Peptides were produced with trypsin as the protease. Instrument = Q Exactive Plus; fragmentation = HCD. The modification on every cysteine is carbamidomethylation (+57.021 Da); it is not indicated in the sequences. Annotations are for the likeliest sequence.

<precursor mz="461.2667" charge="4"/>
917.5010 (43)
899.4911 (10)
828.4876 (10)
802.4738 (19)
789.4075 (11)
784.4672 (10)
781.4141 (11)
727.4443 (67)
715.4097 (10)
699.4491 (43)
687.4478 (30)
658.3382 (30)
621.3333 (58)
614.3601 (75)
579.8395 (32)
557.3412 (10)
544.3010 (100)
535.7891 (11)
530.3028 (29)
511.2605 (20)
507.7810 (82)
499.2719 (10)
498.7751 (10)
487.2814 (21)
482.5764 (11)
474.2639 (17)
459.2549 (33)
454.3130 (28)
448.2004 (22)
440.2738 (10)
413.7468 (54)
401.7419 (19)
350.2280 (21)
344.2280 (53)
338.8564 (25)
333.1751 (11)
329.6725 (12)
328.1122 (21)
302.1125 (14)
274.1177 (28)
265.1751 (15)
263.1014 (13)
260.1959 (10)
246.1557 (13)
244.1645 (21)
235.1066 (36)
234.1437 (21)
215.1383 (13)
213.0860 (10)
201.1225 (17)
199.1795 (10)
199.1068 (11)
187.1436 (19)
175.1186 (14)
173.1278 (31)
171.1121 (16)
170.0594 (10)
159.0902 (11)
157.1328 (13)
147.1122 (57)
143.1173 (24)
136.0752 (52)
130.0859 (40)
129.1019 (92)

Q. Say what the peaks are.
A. 129.1019 (y1-H2O) | 507.7810 (y9^2+) | 614.3601 (b6) | 727.4443 (b7) | 147.1122 (y1) | 344.2280 (y6^2+) | 917.5010 (y8) | 699.4491 (a7) | 130.0859 (y1-NH3) | 459.2549 (y8^2+) | 173.1278 (a2) | 687.4478 (y6) | 454.3130 (int. VRVV) | 338.8564 (y9^3+) | 234.1437 (y2) | 328.1122 (int. PDD) | 802.4738 (y7) | 401.7419 (y7^2+) | 201.1225 (b2) | 828.4876 (b8) | 499.2719 (y9-NH3^2+) | 498.7751 (y9-H2O^2+) | 784.4672 (y7-H2O) | 899.4911 (y8-H2O) | 557.3412 (b5)

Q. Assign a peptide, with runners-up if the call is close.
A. SLRSLGLTPDDVRVVSK (0.99)

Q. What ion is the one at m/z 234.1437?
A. Ion: y2. m/z: 234.1437. Corresponds to the last 2 residues (SK), charge 1+.